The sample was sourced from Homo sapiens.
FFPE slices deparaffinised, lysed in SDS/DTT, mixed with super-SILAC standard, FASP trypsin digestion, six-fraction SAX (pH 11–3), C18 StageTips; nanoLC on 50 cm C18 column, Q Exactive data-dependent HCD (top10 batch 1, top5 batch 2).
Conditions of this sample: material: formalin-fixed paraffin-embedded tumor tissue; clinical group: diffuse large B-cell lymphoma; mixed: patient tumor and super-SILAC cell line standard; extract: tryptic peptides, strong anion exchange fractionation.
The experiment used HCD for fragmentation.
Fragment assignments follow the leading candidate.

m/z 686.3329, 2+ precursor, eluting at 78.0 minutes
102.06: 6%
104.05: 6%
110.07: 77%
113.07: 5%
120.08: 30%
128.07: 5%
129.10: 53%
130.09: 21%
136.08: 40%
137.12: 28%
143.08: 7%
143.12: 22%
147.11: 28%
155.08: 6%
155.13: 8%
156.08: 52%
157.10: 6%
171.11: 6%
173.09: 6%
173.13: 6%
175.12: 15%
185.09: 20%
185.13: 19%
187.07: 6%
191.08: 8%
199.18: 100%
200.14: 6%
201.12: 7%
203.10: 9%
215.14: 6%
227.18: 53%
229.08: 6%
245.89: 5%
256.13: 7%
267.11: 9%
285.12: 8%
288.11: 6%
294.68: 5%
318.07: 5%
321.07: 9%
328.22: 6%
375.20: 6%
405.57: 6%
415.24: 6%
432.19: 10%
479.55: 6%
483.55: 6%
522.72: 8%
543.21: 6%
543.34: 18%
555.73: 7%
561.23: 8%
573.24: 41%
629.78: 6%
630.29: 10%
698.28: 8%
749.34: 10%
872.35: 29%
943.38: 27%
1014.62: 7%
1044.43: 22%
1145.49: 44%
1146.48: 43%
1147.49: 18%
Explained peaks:
| m/z | ion |
|---|---|
| 156.08 | y1 |
| 285.12 | y2 |
| 432.19 | y3 |
| 561.23 | y4 |
| 698.28 | y5 |
| 872.35 | y7 |
| 943.38 | y8 |
| 1044.43 | y9 |
| 522.72 | y9²⁺ |
| 1145.49 | y10 |
| 573.24 | y10²⁺ |
| 629.78 | y11²⁺ |
| 227.18 | b2 |
| 328.22 | b3 |
| 267.11 | y2-H2O |
| 543.21 | y4-H2O |
| 199.18 | a2 |
| 155.08 | internal TA-H2O |
| 173.09 | internal TA |
| 185.09 | internal TT-H2O |
| 203.10 | internal TT |
| 215.14 | internal LT |
| 102.06 | Imm-E |
| 110.07 | Imm-H |
| 120.08 | Imm-F |
Proposed peptides:
#1 ILTTASSHEFEH (99%)
Mods: none; Chemical formula: C60H90N16O21; Calculated monoisotopic mass: 1370.6466 Da; Precursor error: +3.4 ppm; Matched intensity: 55%; From protein: UTP--glucose-1-phosphate uridylyltransferase (UGP2, Q16851); Residues: 39-50; Taxon: Homo sapiens; Neutral mass: 1370.651 Da; Stretches of unproven order: none